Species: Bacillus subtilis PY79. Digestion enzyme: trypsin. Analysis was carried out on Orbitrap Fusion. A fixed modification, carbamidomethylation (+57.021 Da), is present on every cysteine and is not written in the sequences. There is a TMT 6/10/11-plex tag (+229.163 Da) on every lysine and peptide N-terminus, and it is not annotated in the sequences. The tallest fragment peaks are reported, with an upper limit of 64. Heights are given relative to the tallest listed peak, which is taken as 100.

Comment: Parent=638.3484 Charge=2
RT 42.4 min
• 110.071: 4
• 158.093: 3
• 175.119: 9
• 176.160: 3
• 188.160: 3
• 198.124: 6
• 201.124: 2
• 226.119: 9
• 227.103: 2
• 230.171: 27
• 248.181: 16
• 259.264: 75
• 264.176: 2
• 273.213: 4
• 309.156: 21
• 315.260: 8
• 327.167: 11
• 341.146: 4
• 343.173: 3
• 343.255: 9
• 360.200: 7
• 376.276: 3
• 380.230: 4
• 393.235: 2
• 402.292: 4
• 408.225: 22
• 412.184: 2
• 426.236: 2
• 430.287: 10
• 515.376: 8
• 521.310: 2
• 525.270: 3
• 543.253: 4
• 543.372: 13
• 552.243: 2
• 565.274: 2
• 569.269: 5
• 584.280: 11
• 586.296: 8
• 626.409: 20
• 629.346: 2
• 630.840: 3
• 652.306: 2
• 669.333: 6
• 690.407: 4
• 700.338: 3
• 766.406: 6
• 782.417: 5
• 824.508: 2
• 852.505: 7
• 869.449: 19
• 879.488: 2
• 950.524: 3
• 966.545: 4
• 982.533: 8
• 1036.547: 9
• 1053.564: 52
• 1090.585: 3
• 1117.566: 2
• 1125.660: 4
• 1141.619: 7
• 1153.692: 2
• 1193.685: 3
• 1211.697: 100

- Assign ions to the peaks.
  175.119: y1 +R | 360.200: y3 +NA | 586.296: y5 +PE | 343.255: b1 +L | 430.287: b2 +S | 543.372: b3 +L | 690.407: b4 +M[+15.9949] | 158.093: y1-NH3 | 343.173: y3-NH3 | 569.269: y5-NH3 | 669.333: y6-CH4SO | 782.417: y7-CH4SO | 869.449: y8-CH4SO | 626.409: b4-CH4SO | 852.505: b6-CH4SO | 966.545: b7-CH4SO | 315.260: a1 | 402.292: a2 | 515.376: a3 | 629.346: precursor-H2O²⁺ | 230.171: cleaved tag

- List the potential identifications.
  LSLM[+15.9949]PENAR (high)